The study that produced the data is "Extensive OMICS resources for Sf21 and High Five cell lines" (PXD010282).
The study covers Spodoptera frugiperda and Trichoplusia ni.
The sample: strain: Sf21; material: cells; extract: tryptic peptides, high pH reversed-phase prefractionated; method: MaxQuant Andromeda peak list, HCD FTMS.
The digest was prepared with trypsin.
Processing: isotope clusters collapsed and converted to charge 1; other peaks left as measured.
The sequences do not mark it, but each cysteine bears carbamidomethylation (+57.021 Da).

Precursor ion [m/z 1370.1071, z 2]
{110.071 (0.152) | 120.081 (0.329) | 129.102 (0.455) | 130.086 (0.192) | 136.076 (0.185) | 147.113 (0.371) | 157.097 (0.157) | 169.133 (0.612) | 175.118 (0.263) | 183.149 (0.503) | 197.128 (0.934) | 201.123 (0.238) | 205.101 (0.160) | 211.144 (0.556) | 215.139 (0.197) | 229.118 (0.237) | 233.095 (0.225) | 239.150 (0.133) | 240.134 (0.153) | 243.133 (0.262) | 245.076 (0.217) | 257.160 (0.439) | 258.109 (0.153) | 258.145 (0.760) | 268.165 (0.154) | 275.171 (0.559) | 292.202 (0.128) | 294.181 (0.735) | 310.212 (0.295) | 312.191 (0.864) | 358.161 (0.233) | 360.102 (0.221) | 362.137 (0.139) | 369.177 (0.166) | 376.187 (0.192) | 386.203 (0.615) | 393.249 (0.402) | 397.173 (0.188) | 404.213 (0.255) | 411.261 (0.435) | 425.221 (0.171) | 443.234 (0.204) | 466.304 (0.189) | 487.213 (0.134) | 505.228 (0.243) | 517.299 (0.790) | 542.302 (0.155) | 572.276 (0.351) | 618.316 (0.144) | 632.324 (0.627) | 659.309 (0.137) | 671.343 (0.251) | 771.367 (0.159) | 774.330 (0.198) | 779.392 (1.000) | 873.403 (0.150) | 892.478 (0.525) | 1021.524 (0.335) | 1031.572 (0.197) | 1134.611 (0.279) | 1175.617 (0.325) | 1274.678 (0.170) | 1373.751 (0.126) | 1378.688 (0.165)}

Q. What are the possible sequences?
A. VPLTMESDEDEDEDLEIFDLEQK
Reliability: 99%

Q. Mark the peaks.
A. 147.11: y1 +K, 275.17: y2 +Q, 404.21: y3 +E, 517.30: y4 +L, 632.32: y5 +D, 779.39: y6 +F, 892.48: y7 +I, 1021.52: y8 +E, 1134.61: y9 +L, 197.13: b2 +VP, 310.21: b3 +L, 411.26: b4 +T, 542.30: b5 +M, 671.34: b6 +E, 873.40: b8 +SD, 129.10: y1-H2O, 130.09: y1-NH3, 257.16: y2-H2O, 258.15: y2-NH3, 386.20: y3-H2O, 292.20: b3-H2O, 393.25: b4-H2O, 169.13: a2, 183.15: internal PL-CO, 201.12: internal DL-CO, 205.10: internal TM-CO, 211.14: internal PL, 215.14: internal LT, 229.12: internal DL, 233.10: internal TM, 243.13: internal LE, 245.08: internal DE, 258.11: internal EQ, 294.18: internal PLT-H2O, 312.19: internal PLT, 358.16: internal EDL, 360.10: internal DED, 362.14: internal TME, 376.19: internal IFD, 443.23: internal PLTM, 505.23: internal EIFD, 572.28: internal PLTME, 659.31: internal PLTMES, 120.08: imm. F

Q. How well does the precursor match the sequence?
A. With a calculated m/z of 1370.1075, the error comes to -0.3 ppm.

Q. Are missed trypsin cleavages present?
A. None present.

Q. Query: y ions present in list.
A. y1, y2, y3, y4, y5, y6, y7, y8 and y9.

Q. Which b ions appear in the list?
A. b2, b3, b4, b5, b6 and b8.